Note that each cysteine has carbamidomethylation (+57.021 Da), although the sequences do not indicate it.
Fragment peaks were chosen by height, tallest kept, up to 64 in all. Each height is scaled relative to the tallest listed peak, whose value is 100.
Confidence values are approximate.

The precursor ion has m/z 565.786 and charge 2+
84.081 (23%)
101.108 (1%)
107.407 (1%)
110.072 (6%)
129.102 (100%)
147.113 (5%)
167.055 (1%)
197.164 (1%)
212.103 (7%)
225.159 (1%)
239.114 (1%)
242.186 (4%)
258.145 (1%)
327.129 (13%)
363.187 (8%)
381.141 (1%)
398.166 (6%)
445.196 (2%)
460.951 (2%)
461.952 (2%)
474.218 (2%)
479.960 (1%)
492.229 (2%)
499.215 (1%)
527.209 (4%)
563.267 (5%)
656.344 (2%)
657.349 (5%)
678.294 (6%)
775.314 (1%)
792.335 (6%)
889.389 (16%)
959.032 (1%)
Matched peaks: {"147.113": "y1+", "363.187": "y3+", "492.229": "y4+", "563.267": "y5+", "678.294": "y6+", "792.335": "y7+", "889.389": "y8+", "445.196": "y8++", "242.186": "b2+", "129.102": "y1-H2O+", "258.145": "y2-H2O+", "474.218": "y4-H2O+", "775.314": "y7-NH3+", "225.159": "b2-NH3+", "327.129": "int. PND", "398.166": "int. PNDA", "527.209": "int. PNDAE", "84.081": "imm(K-NH3)", "101.108": "imm(K)"}
Sequence: LKPNDAESEK [firm, 99%]
Mods: none | Molecular formula: C47H79N13O19 | Calculated monoisotopic mass: 1129.5615 Da | Matched intensity: 86% | Bonds covered: 7 of 9 | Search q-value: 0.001 | Protein match: Pyruvate decarboxylase isozyme 1 (PDC1, P06169) | Residues: 189-198 | Protein's organism: Saccharomyces cerevisiae | Measured neutral mass: 1129.557 Da | Order not shown by the fragments: L1-K2, S8-E9

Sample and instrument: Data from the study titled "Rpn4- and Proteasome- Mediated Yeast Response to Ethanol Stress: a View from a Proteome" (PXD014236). The sample analysed here came from Saccharomyces cerevisiae. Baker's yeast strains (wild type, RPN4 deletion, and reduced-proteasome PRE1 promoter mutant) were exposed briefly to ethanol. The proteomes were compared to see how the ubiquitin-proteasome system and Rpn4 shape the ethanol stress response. Sample details: medium: YPD. Proteolysis was carried out with trypsin. MS instrument: Q Exactive HF.